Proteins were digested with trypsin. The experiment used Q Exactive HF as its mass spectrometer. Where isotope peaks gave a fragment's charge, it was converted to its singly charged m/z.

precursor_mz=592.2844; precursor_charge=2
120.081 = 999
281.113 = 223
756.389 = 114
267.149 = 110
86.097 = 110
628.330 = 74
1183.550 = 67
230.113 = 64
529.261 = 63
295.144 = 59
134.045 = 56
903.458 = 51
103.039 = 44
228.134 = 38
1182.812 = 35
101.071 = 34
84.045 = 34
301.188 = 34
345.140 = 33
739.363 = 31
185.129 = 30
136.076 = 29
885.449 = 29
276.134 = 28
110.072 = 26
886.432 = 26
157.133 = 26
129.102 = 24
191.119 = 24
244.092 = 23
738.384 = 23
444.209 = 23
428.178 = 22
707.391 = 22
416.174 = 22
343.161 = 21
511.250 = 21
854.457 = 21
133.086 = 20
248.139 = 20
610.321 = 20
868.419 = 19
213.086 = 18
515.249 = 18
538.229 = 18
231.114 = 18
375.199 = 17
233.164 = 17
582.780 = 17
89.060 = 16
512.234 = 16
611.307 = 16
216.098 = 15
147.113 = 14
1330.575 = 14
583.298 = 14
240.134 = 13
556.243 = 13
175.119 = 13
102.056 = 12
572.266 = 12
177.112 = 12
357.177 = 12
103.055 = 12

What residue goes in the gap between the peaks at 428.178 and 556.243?
Subtraction gives 128.065, which matches the residue mass of glutamine (Q) (128.059).

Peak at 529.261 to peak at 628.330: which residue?
Gap 99.069: valine (V), residue mass 99.068.

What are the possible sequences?
LATNEVQFFD - 0.99

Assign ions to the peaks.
{"84.045": "imm(E-H2O)", "86.097": "imm(L/I)", "101.071": "imm(Q)", "102.056": "imm(E)", "120.081": "imm(F)", "134.045": "y1", "157.133": "a2", "185.129": "b2", "216.098": "internal-TN", "228.134": "internal-VQ", "244.092": "internal-NE", "248.139": "internal-QF-CO", "267.149": "internal-FF-CO", "276.134": "internal-QF", "281.113": "y2", "295.144": "internal-FF", "343.161": "internal-NEV", "345.140": "internal-TNE", "357.177": "internal-EVQ", "416.174": "internal-ATNE", "428.178": "y3", "444.209": "internal-TNEV", "511.250": "b5-H2O", "512.234": "b5-NH3", "529.261": "b5", "538.229": "y4-H2O", "556.243": "y4", "610.321": "b6-H2O", "611.307": "b6-NH3", "628.330": "b6", "738.384": "b7-H2O", "739.363": "b7-NH3", "756.389": "b7", "885.449": "b8-H2O", "886.432": "b8-NH3", "903.458": "b8"}